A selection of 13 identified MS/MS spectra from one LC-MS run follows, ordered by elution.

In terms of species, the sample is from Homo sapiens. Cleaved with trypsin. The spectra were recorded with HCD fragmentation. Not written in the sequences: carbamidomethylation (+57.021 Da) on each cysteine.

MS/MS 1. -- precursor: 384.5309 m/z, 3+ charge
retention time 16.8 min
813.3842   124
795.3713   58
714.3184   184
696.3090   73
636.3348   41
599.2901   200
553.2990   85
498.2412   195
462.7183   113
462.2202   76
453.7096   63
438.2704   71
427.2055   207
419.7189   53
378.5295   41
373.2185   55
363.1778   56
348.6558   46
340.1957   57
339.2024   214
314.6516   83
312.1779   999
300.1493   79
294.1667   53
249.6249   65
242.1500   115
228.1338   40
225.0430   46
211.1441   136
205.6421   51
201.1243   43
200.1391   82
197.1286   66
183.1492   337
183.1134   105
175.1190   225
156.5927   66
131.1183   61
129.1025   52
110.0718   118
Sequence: PLQVN[Deamidated]TADHR
Match probability: 0.99
Competing matches: n/a
Calculated mass: 1150.5731 Da
Share of listed intensity explained: 81%
Protein's organism: Homo sapiens
Stretches of unproven order: P1-L2
Fragment ions: 312.1779 = y2; 183.1492 = a2; 175.1190 = y1; 339.2024 = b3; 427.2055 = y3; 599.2901 = y5; 498.2412 = y4; 714.3184 = y6; 211.1441 = b2; 813.3842 = y7; 110.0718 = immonium H; 242.1500 = internal LQ; 553.2990 = b5; 200.1391 = internal QV-CO; 300.1493 = y5 2+; 462.2202 = y8-H2O 2+; 696.3090 = y6-H2O; 438.2704 = b4; 156.5927 = y2 2+; 249.6249 = y4 2+; 795.3713 = y7-H2O; 294.1667 = y2-H2O; 348.6558 = y6-H2O 2+; 378.5295 = parent-H2O 3+; 636.3348 = b6-H2O; 228.1338 = internal QV

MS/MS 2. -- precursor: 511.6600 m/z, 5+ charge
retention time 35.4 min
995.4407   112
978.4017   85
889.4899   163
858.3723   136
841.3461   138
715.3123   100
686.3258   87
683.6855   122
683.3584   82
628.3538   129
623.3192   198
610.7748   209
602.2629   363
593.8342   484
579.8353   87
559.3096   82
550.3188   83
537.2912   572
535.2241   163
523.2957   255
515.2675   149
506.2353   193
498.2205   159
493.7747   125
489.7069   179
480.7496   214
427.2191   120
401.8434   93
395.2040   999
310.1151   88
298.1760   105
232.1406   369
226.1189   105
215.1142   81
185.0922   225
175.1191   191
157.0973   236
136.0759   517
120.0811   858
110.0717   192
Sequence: SPLEKPHNGLLFPQHGDYQYGR picked at isotope +1
Match probability: 0.90
Competing matches: n/a
Calculated mass: 2552.2561 Da
Share of listed intensity explained: 83%
Protein's organism: Homo sapiens
Stretches of unproven order: S1-P2, K5-G9, P13-Q14, G16-D17, Y18-Q19
Fragment ions: 395.2040 = y3; 120.0811 = immonium F; 537.2912 = b10 2+; 136.0759 = immonium Y; 593.8342 = b11 2+; 232.1406 = y2; 602.2629 = y10-NH3 2+; 157.0973 = a2; 185.0922 = b2; 480.7496 = b9 2+; 610.7748 = y10 2+; 623.3192 = b17 3+; 506.2353 = y4-NH3; 110.0717 = immonium H; 175.1191 = y1; 489.7069 = y8-NH3 2+; 535.2241 = internal PQHGD; 498.2205 = y8 2+; 841.3461 = y7-NH3; 858.3723 = y7; 427.2191 = b4; 995.4407 = y8; 298.1760 = b3; 226.1189 = internal PQ; 310.1151 = internal HGD; 686.3258 = y5; 978.4017 = y8-NH3; 215.1142 = y2-NH3

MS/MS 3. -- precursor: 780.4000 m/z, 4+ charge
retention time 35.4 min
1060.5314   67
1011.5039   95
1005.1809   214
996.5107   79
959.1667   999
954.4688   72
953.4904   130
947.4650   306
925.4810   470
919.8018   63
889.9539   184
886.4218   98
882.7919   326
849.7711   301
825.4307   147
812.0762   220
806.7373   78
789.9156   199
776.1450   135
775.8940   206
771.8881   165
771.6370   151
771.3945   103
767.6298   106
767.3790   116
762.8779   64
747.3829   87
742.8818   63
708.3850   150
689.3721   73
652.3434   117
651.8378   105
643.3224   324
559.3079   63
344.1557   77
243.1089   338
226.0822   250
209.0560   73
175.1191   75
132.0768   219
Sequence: NQTQVLRQQQDEAYLASLRADQEKER picked at isotope +1
Match probability: 0.90
Competing matches: n/a
Calculated mass: 3116.5599 Da
Share of listed intensity explained: 71%
Protein's organism: Homo sapiens
Stretches of unproven order: N1-Q2, R7-Q9, A16-E25
Fragment ions: 959.1667 = y24 3+; 925.4810 = y23 3+; 243.1089 = b2; 882.7919 = y22 3+; 643.3224 = y11-NH3 2+; 947.4650 = y16 2+; 849.7711 = y21 3+; 226.0822 = b2-NH3; 812.0762 = y20 3+; 775.8940 = parent-NH3 4+; 789.9156 = y13 2+; 889.9539 = y15 2+; 708.3850 = y12 2+; 825.4307 = y14 2+; 776.1450 = parent-NH3 4+ isotope; 652.3434 = y11 2+ isotope; 651.8378 = y11 2+; 1011.5039 = y17 2+; 344.1557 = b3; 175.1191 = y1

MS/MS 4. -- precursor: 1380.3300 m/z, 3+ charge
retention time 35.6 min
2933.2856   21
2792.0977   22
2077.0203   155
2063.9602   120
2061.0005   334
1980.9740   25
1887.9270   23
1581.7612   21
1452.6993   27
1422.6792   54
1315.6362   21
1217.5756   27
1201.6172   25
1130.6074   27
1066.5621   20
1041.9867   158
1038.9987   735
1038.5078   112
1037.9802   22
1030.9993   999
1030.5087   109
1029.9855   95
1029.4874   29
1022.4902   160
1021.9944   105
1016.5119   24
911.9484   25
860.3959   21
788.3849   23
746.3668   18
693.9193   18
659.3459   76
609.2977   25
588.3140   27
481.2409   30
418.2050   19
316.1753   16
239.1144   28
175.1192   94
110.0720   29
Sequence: [Carbamyl]-LLQFQDLTGIESMDQCRHTLEQHNWNIEAAVQDR
Match probability: 0.90
Competing matches: n/a
Calculated mass: 4137.9385 Da
Share of listed intensity explained: 52%
Protein's organism: Homo sapiens
Stretches of unproven order: L1-D6, L7-R17, H18-T19, L20-Q22, W25-E28, A30-V31, Q32-D33
Fragment ions: 1030.9993 = y17 2+; 2061.0005 = y17; 1022.4902 = y17-NH3 2+; 1021.9944 = y17-H2O 2+; 175.1192 = y1; 659.3459 = y6; 481.2409 = internal HTLE; 110.0720 = immonium H; 239.1144 = internal HT; 588.3140 = y5; 1452.6993 = y12; 1201.6172 = y10; 911.9484 = y15 2+; 788.3849 = b6; 1315.6362 = y11; 418.2050 = y3

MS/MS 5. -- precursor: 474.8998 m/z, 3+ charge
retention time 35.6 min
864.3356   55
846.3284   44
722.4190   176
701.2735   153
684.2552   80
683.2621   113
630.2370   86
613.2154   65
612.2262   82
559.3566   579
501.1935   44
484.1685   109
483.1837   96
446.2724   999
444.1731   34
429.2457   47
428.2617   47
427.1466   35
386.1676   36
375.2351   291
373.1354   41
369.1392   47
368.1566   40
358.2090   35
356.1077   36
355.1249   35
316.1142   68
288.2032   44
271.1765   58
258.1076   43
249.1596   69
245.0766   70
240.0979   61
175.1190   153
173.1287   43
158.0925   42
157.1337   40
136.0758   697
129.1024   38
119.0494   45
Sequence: QQ[Deamidated]QDEAYLASLR
Match probability: 0.85
Competing matches: QQQ[Deamidated]DEAYLASLR (prob. 0.10)
Calculated mass: 1421.6787 Da
Share of listed intensity explained: 91%
Protein's organism: Homo sapiens
Stretches of unproven order: Q1-Q2
Fragment ions for the leading candidate: 446.2724 = y4; 136.0758 = immonium Y; 559.3566 = y5; 375.2351 = y3; 722.4190 = y6; 701.2735 = b6; 175.1190 = y1; 683.2621 = b6-H2O; 484.1685 = b4-NH3; 483.1837 = b4-H2O; 630.2370 = b5; 612.2262 = b5-H2O; 245.0766 = internal DE; 316.1142 = internal DEA; 613.2154 = b5-NH3; 240.0979 = b2-H2O; 271.1765 = y2-NH3; 864.3356 = b7; 369.1392 = b3-NH3; 428.2617 = y4-H2O; 429.2457 = y4-NH3; 501.1935 = b4; 288.2032 = y2; 846.3284 = b7-H2O; 258.1076 = b2; 158.0925 = y1-NH3; 373.1354 = internal Q[Deamidated]QD; 368.1566 = b3-H2O; 386.1676 = b3; 358.2090 = y3-NH3; 444.1731 = internal QDEA

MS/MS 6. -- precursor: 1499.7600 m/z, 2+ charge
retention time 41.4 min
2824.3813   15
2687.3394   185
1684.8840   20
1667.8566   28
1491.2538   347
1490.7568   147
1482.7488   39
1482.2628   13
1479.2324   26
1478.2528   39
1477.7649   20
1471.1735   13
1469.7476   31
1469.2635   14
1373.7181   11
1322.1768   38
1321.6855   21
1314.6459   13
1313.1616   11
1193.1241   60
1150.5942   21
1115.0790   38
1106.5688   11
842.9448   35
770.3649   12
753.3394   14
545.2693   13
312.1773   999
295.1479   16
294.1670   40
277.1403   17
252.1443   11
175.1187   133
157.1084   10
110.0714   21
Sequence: LNEQEGVPSVFNPPPSRPLQVNTADHR
Match probability: 0.90
Competing matches: n/a
Calculated mass: 2997.5057 Da
Share of listed intensity explained: 82%
Protein's organism: Homo sapiens
Stretches of unproven order: L1-E5, G6-V7, P8-N12, P13-R17, P18-D25
Fragment ions: 312.1773 = y2; 1491.2538 = parent-NH3 2+; 2687.3394 = b25; 175.1187 = y1; 1193.1241 = y22 2+; 294.1670 = y2-H2O; 1115.0790 = y20 2+; 842.9448 = y15 2+; 1667.8566 = y15-NH3; 110.0714 = immonium H; 1150.5942 = y10; 1684.8840 = y15; 295.1479 = y2-NH3; 2824.3813 = b26; 753.3394 = b7-NH3; 545.2693 = internal PSVFN; 770.3649 = b7; 1106.5688 = y20-NH3 2+; 1313.1616 = y24-NH3 2+; 157.1084 = y1-H2O

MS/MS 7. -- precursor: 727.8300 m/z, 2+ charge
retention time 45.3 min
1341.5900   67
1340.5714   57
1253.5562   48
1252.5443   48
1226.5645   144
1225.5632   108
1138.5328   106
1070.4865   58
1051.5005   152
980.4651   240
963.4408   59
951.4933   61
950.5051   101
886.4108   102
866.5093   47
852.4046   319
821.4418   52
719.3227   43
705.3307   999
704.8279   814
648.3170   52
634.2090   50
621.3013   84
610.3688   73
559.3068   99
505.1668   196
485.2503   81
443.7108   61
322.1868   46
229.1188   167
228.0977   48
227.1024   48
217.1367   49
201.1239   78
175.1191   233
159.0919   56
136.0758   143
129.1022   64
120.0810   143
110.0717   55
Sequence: LDSSAQFGYYFR picked at isotope +1
Match probability: 0.90
Competing matches: n/a
Calculated mass: 1452.6674 Da
Share of listed intensity explained: 56%
Protein's organism: Homo sapiens
Stretches of unproven order: L1-D2
Fragment ions: 705.3307 = y5; 852.4046 = y6; 980.4651 = y7; 175.1191 = y1; 229.1188 = b2; 1051.5005 = y8; 1226.5645 = y10 isotope; 136.0758 = immonium Y; 120.0810 = immonium F; 1225.5632 = y10; 1138.5328 = y9; 485.2503 = y3; 201.1239 = a2; 963.4408 = y7-NH3; 648.3170 = y4; 322.1868 = y2

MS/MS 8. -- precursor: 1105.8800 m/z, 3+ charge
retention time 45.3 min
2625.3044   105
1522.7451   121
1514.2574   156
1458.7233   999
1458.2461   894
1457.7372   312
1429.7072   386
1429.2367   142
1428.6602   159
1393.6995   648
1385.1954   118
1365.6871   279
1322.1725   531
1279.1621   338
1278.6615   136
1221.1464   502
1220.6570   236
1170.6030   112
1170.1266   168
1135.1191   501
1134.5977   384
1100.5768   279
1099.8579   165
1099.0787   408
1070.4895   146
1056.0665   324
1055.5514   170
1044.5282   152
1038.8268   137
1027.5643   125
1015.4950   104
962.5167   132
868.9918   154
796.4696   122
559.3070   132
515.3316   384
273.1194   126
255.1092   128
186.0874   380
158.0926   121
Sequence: NASQGAGSSDTAASGESTGSGQRPPTIVLDLQVR picked at isotope +1
Match probability: 0.85
Competing matches: other (prob. 0.15)
Calculated mass: 3313.6135 Da
Share of listed intensity explained: 47%
Protein's organism: Homo sapiens
Stretches of unproven order: N1-A2, G7-D10, G15-E16, S17-S20, G21-D30, L31-R34
Fragment ions: 1458.2461 = y30 2+ isotope; 1393.6995 = y28 2+; 1099.0787 = y21 2+; 515.3316 = y4; 1134.5977 = y22 2+; 186.0874 = b2; 1457.7372 = y30 2+; 1220.6570 = y24 2+; 1055.5514 = y20 2+; 1170.1266 = y23 2+; 1099.8579 = parent-NH3 3+; 1429.2367 = y29 2+; 962.5167 = y18 2+; 255.1092 = b3-H2O; 273.1194 = b3; 796.4696 = y14 2+; 158.0926 = a2; 1385.1954 = y28-NH3 2+; 2625.3044 = y26-NH3

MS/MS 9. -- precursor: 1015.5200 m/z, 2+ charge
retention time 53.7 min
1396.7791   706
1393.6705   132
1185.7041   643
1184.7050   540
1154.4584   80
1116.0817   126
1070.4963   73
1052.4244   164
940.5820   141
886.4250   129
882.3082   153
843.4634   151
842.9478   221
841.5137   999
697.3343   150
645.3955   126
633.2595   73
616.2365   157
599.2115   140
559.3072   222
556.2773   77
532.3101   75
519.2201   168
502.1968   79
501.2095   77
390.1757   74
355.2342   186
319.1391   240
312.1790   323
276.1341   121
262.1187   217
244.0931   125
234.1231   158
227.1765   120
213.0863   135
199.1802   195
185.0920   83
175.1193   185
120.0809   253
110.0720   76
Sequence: NFGAENPDPFVPVLNTAVK picked at isotope +1
Match probability: 0.90
Competing matches: n/a
Calculated mass: 2028.0316 Da
Share of listed intensity explained: 65%
Protein's organism: Homo sapiens
Stretches of unproven order: N1-F2, P7-D8, P9-F10, P12-V13, N15-K19
Fragment ions: 841.5137 = y8; 1396.7791 = y13; 1185.7041 = y11 isotope; 1184.7050 = y11; 120.0809 = immonium F; 319.1391 = b3; 262.1187 = b2; 519.2201 = b5; 234.1231 = a2; 616.2365 = b6-NH3; 940.5820 = y9; 213.0863 = internal PD; 645.3955 = y6; 244.0931 = internal EN; 276.1341 = internal FGA; 185.0920 = internal PD-CO; 502.1968 = b5-NH3; 556.2773 = internal PDPFV; 501.2095 = b5-H2O; 532.3101 = y5; 390.1757 = b4; 633.2595 = b6

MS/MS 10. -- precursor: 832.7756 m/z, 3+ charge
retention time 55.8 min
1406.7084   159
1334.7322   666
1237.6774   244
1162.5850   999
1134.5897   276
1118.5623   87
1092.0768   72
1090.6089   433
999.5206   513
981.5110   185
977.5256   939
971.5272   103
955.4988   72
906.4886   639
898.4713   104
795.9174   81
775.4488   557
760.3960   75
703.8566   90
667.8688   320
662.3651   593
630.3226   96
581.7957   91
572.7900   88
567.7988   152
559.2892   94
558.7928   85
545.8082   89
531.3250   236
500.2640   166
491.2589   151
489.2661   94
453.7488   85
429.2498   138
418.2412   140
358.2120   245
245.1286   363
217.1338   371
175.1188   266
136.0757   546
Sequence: VSQALRENTYPFLAMIMLKDR
Match probability: 0.99
Competing matches: n/a
Calculated mass: 2495.3029 Da
Share of listed intensity explained: 95%
Protein's organism: Homo sapiens
Stretches of unproven order: V1-N8, K19-D20
Fragment ions: 1162.5850 = b10; 977.5256 = y8; 1334.7322 = y11; 906.4886 = y7; 662.3651 = y5; 775.4488 = y6; 136.0757 = immonium Y; 999.5206 = b9; 1090.6089 = y9; 217.1338 = internal PF-CO; 245.1286 = internal PF; 667.8688 = y11 2+; 1134.5897 = a10; 175.1188 = y1; 358.2120 = internal PFL; 1237.6774 = y10; 531.3250 = y4; 981.5110 = b9-H2O; 500.2640 = b9 2+; 1406.7084 = b12; 491.2589 = b9-H2O 2+; 418.2412 = y3; 429.2498 = internal PFLA; 898.4713 = b8; 971.5272 = a9; 630.3226 = b11 2+; 489.2661 = y8 2+; 581.7957 = b10 2+; 703.8566 = b12 2+; 545.8082 = y9 2+; 572.7900 = b10-H2O 2+; 453.7488 = y7 2+; 795.9174 = b14 2+; 760.3960 = b13 2+

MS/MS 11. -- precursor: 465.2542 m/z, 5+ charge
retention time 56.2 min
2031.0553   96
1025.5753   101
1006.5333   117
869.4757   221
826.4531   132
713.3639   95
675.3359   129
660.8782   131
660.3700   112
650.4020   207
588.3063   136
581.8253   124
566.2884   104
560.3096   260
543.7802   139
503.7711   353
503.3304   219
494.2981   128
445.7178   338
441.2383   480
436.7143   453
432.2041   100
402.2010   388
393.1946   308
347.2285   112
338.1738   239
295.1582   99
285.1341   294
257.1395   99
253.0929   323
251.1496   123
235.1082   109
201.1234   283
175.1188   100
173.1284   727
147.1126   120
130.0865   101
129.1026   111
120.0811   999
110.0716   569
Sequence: RFHFSQSLTVIHDFLFSLK
Match probability: 0.99
Competing matches: n/a
Calculated mass: 2321.2321 Da
Share of listed intensity explained: 85%
Protein's organism: Homo sapiens
Stretches of unproven order: R1-H3, T9-V10, D13-L15, S17-L18
Fragment ions: 120.0811 = immonium F; 173.1284 = internal SL-CO; 110.0716 = immonium H; 441.2383 = b3; 436.7143 = b7-H2O 2+; 402.2010 = b6 2+; 503.7711 = y8 2+; 445.7178 = b7 2+; 253.0929 = internal HD; 393.1946 = b6-H2O 2+; 285.1341 = internal FH; 201.1234 = internal SL; 560.3096 = y9 2+; 338.1738 = b5 2+; 869.4757 = y7; 543.7802 = b9-H2O 2+; 588.3063 = b4; 675.3359 = b5; 494.2981 = y4; 251.1496 = internal IH; 147.1126 = y1; 1006.5333 = y8; 347.2285 = y3; 660.3700 = y11 2+; 129.1026 = y1-H2O; 235.1082 = internal FS; 130.0865 = y1-NH3; 432.2041 = internal FHF; 257.1395 = internal FH-CO

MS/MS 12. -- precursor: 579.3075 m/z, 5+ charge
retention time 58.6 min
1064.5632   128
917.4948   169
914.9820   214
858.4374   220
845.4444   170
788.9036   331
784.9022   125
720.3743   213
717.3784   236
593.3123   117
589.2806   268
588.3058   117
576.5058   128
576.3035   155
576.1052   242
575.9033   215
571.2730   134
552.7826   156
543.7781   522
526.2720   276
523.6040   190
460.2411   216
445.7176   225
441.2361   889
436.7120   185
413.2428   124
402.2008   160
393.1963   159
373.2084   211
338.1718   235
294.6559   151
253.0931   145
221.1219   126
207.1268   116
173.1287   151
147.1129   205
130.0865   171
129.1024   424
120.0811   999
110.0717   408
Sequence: RFHFSQSLTVIHDFLFSLKESPEK
Match probability: 0.99
Competing matches: n/a
Calculated mass: 2891.4970 Da
Share of listed intensity explained: 97%
Protein's organism: Homo sapiens
Stretches of unproven order: R1-H3, L8-T9, S17-L18, P22-E23
Fragment ions: 120.0811 = immonium F; 441.2361 = b3; 543.7781 = b9-H2O 2+; 129.1024 = y1-H2O; 110.0717 = immonium H; 788.9036 = y13 2+; 526.2720 = y13 3+; 589.2806 = y5; 576.1052 = parent-NH3 5+ isotope; 717.3784 = y6; 338.1718 = b5 2+; 445.7176 = b7 2+; 858.4374 = b14 2+; 460.2411 = y4; 575.9033 = parent-NH3 5+; 914.9820 = b15 2+; 720.3743 = y12 2+; 373.2084 = y3; 147.1129 = y1; 523.6040 = b13 3+; 436.7120 = b7-H2O 2+; 130.0865 = y1-NH3; 845.4444 = y14 2+; 917.4948 = y8; 402.2008 = b6 2+; 393.1963 = b6-H2O 2+; 552.7826 = b9 2+; 576.3035 = parent-NH3 5+ 2nd isotope; 294.6559 = b4 2+; 253.0931 = internal HD; 571.2730 = b4-NH3; 576.5058 = parent-NH3 5+ 3rd isotope; 1064.5632 = y9; 221.1219 = b3 2+; 784.9022 = b13 2+; 413.2428 = a3; 588.3058 = b4; 593.3123 = b10-H2O 2+

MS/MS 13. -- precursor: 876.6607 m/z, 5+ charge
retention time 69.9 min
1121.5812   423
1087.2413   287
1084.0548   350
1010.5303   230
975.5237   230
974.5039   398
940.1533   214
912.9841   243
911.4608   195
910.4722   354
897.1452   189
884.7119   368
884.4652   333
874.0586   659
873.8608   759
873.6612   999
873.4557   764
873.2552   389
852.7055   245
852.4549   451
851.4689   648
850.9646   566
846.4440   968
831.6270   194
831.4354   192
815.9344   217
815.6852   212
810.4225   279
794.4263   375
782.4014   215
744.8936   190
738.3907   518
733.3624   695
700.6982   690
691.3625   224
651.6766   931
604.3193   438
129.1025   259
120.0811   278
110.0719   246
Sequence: VERRFHFSQSLTVIHDFLFSLKESPEKFQIEANFPR
Match probability: 0.90
Competing matches: n/a
Calculated mass: 4378.2651 Da
Share of listed intensity explained: 68%
Protein's organism: Homo sapiens
Stretches of unproven order: V1-T12, H15-D16, S20-L21, K22-S24, P25-K27, A32-R36
Fragment ions: 873.6612 = parent-NH3 5+ 2nd isotope; 846.4440 = y7; 651.6766 = b16 3+; 873.4557 = parent-NH3 5+ isotope; 873.8608 = parent-NH3 5+ 3rd isotope; 733.3624 = y6; 700.6982 = b17 3+; 851.4689 = b14 2+ isotope; 850.9646 = b14 2+; 738.3907 = y12 2+; 604.3193 = y5; 1121.5812 = y9; 974.5039 = y8; 873.2552 = parent-NH3 5+; 794.4263 = b13 2+; 910.4722 = y15 2+; 1084.0548 = y18 2+; 120.0811 = immonium F; 110.0719 = immonium H; 1010.5303 = y17 2+; 744.8936 = b12 2+